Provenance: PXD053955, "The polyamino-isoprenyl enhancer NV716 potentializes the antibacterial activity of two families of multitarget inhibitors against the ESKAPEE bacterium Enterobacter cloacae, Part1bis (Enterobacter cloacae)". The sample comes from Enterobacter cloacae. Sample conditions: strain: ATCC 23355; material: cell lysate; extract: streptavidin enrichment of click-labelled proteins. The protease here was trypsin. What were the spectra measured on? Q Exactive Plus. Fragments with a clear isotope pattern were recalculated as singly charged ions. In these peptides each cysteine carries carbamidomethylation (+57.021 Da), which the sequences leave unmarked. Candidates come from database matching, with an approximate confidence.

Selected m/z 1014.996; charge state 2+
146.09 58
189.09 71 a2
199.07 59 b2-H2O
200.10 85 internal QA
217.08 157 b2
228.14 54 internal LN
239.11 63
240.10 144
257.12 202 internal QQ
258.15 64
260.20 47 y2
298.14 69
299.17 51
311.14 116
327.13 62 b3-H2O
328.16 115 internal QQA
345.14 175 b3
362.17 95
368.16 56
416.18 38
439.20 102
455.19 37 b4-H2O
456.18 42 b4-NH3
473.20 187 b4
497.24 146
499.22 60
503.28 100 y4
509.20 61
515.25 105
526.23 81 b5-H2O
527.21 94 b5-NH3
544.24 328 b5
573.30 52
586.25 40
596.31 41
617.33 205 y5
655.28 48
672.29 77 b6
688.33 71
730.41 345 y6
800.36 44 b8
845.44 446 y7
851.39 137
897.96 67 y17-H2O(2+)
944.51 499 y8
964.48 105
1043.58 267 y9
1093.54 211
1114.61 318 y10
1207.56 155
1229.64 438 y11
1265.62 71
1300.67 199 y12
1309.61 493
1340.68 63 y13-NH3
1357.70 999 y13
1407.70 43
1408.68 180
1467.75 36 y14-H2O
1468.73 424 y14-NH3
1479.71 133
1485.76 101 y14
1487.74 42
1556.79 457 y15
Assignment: SEQQAQGADAVVDLNNELK (firm)
Elemental formula: C83H137N25O34
Theoretical neutral mass: 2027.9760 Da
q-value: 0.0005
Neutral mass: 2027.977 Da
Order not shown by the fragments: S1-E2, N16-E17, L18-K19